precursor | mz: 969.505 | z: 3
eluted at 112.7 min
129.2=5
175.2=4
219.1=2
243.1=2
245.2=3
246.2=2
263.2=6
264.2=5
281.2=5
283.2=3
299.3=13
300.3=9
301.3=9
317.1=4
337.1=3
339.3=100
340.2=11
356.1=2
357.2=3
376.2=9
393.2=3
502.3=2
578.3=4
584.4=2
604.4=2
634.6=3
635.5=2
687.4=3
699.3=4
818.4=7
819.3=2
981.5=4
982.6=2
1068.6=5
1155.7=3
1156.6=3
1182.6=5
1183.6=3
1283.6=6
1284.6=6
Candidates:
1. LGKPEELASMVIELITNSYMNAEVVR [very high, 99%]
Calculated mass: 2905.4929 Da; Explained intensity: 28%; Precursor neutral mass: 2905.493 Da
Explained peaks:
y_1: 175.2
b_5 2+: 263.2
b_3-H2O: 281.2
b_3: 299.3
y_4: 502.3
b_11 2+: 578.3
y_6: 687.4
y_7: 818.4
y_7 iso1: 819.3
y_8: 981.5
y_9: 1068.6
b_11: 1155.7
y_10: 1182.6
y_10 iso1: 1183.6
y_11: 1283.6
y_11 iso1: 1284.6

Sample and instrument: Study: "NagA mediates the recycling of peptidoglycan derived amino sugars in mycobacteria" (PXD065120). Sample from Mycolicibacterium smegmatis. Experimental condition: material: whole cells; medium: Middlebrook 7H9; time: mid-exponential phase (OD600 0.8); genotype: wild type. The proteins had been digested by trypsin. Mass spectrometer: Orbitrap Fusion. Fragment tolerance: 0.5 m/z.